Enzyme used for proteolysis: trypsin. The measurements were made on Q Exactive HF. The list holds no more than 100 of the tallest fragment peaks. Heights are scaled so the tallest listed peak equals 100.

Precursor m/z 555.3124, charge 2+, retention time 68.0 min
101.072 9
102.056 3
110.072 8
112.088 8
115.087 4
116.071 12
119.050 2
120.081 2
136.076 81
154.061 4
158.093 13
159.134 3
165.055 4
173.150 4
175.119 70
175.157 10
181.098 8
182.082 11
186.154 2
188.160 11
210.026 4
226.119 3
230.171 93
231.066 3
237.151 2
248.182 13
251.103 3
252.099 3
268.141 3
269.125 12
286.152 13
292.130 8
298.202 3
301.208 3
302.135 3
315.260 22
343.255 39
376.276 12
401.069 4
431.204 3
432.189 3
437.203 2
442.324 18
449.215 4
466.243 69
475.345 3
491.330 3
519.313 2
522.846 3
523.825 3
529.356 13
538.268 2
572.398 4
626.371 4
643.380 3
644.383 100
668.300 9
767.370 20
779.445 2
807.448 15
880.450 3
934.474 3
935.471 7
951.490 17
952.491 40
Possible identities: {"[TMT6plex]-IVSDYQR": "confident, 98%"}
Modifications: a TMT 6/10/11-plex tag on the N-terminus
Theoretical neutral mass: 1108.6080 Da
Cleavages seen: 6 of 6
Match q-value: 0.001
Neutral mass: 1108.610 Da
Residues whose order the peaks leave open: none
Peak identities:
  644.383 b4
  230.171 intact tag
  136.076 Y immonium
  175.119 y1
  466.243 y3
  343.255 b1
  315.260 a1
  767.370 y6
  442.324 b2
  807.448 b5
  529.356 b3
  158.093 y1-NH3
  286.152 y2-NH3
  101.072 Q immonium
  668.300 y5
  292.130 YQ internal
  112.088 R-NH3 immonium
  626.371 b4-H2O
  449.215 y3-NH3
  302.135 VSD internal